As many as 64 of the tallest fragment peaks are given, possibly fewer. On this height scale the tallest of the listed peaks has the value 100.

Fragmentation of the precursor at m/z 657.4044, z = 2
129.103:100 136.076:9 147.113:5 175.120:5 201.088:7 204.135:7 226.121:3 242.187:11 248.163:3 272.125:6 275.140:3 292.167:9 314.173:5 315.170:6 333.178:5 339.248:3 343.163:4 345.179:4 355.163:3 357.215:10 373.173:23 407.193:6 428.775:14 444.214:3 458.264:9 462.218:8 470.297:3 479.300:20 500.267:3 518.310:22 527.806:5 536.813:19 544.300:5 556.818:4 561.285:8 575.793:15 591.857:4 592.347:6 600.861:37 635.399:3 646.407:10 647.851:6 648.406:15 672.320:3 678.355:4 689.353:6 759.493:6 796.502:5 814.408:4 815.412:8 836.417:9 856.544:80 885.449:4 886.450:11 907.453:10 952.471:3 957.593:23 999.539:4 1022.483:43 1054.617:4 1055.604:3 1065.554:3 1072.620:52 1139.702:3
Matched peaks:
175.120 y1+
518.310 y4+
646.407 y5+
759.493 y6+
856.544 y7+
428.775 y7++
957.593 y8+
479.300 y8++
1072.620 y9+
536.813 y9++
600.861 y10++
242.187 b2+
357.215 b3+
458.264 b4+
796.502 b7+
470.297 y8-H2O++
1054.617 y9-H2O+
527.806 y9-H2O++
591.857 y10-H2O++
592.347 y10-NH3++
345.179 KDT internal
Call: IKDTPIKPVFR - about even; alternatively IKDTPLKPVFR - about even
I/L variants: identical fragment masses.
Probably co-isolated: YKDAFQVEEGK, charge 2, m/z 657.33; its peaks: y1+ 147.113, y2+ 204.135, b2+ 292.167, y3+ 333.178, b3+ 407.193, y4+ 462.218, y6+ 689.353, y7+ 836.417, y8+ 907.453, y9+ 1022.483

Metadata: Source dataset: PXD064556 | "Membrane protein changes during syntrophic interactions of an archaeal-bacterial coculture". Organisms in this study: Nitratidesulfovibrio vulgaris str. Hildenborough and Methanococcus maripaludis S2. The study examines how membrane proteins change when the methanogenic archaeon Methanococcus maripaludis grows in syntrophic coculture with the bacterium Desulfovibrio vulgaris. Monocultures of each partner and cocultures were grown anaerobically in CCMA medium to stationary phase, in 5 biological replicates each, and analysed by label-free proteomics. The sample: material: whole cells; medium: CCMA medium, anaerobic, 37 °C; time: stationary phase. Cleavage enzyme: trypsin. The instrument in this experiment was Orbitrap Exploris 480; ions were fragmented by HCD.